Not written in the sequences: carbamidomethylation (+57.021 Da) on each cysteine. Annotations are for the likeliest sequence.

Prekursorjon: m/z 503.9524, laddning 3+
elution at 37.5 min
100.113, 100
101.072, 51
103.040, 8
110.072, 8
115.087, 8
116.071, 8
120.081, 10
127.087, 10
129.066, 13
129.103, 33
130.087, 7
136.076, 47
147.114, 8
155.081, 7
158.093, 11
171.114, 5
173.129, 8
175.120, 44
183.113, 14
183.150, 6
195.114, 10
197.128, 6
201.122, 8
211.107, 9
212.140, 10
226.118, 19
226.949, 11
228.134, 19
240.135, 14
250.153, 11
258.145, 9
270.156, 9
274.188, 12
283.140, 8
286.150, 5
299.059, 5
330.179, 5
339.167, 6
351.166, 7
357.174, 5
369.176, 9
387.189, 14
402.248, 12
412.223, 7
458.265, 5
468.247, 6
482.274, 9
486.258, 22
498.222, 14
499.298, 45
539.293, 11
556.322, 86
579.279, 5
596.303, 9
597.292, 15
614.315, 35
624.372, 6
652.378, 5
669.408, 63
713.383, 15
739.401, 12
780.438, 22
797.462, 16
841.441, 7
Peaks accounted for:
Q immonium 101.072
int. GP-CO 127.087
int. GP 155.081
y(1)-NH3 158.093
int. LG 171.114
y(1) 175.120
int. PQ 226.118
int. VQ 228.134
b(2)-H2O 240.135
y(4)^2 250.153
b(2) 258.145
y(2) 274.188
int. GPQ 283.140
b(3)-H2O 369.176
b(3) 387.189
y(3) 402.248
b(7)-H2O^2 412.223
a(4) 458.265
b(4)-H2O 468.247
y(4)-NH3 482.274
b(4) 486.258
y(4) 499.298
y(5)-NH3 539.293
y(5) 556.322
b(5)-H2O 596.303
b(5)-NH3 597.292
b(5) 614.315
y(6)-NH3 652.378
y(6) 669.408
b(6) 713.383
y(7)-NH3 780.438
y(7) 797.462
b(7) 841.441
Likeliest peptide: KEEVQVQLGPQVR 99%
Elemental formula: C65H112N20O21
Calculated mass: 1508.8311 Da
Precursor mass error: +2.8 ppm
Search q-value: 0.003
Taxon: Drosophila melanogaster
Measured neutral mass: 1508.835 Da
Specificity: one end was not made by the enzyme

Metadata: The sample comes from Drosophila melanogaster. The sample: extract: affinity pull-down. Proteins were cut into peptides with trypsin. Setup: Q Exactive, HCD.